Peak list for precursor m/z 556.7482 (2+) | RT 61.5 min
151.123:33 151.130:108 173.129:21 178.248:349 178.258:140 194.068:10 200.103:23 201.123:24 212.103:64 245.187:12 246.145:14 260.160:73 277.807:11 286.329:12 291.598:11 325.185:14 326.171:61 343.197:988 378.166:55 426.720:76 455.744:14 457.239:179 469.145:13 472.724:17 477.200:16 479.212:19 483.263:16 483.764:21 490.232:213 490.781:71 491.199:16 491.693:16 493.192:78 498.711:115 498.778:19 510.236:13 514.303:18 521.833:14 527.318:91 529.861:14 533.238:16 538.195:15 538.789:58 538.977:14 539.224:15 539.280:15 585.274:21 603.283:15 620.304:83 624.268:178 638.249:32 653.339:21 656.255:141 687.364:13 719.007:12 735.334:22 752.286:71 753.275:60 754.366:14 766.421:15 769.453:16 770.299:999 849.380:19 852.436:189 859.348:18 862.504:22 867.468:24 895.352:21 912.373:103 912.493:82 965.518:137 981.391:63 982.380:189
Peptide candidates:
1) AYEEYNPEV-[Amidated]: high
Formula: C50H69N11O18; Calculated monoisotopic mass: 1111.4822 Da; Precursor mass error: -0.3 ppm; Measured neutral mass: 1111.482 Da; Order not shown by the fragments: A1-E4, E8-V9
Interpreted peaks: internal NP = 212.10; y2 = 246.15; y3-H2O = 325.19; y3 = 343.20; y4 = 457.24; b4 = 493.19; y5-NH3 = 603.28; y5 = 620.30; b5-H2O = 638.25; b5 = 656.26; b6-H2O = 752.29; b6-NH3 = 753.28; b6 = 770.30

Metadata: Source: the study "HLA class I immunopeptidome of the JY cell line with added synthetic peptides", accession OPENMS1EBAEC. Sampled organism(s): Homo sapiens. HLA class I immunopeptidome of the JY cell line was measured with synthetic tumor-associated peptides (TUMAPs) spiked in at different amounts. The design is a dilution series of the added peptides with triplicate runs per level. Sample details: strain: JY cell line. Data were acquired on peptides that had not been treated with a protease. The method of fragmentation was CID.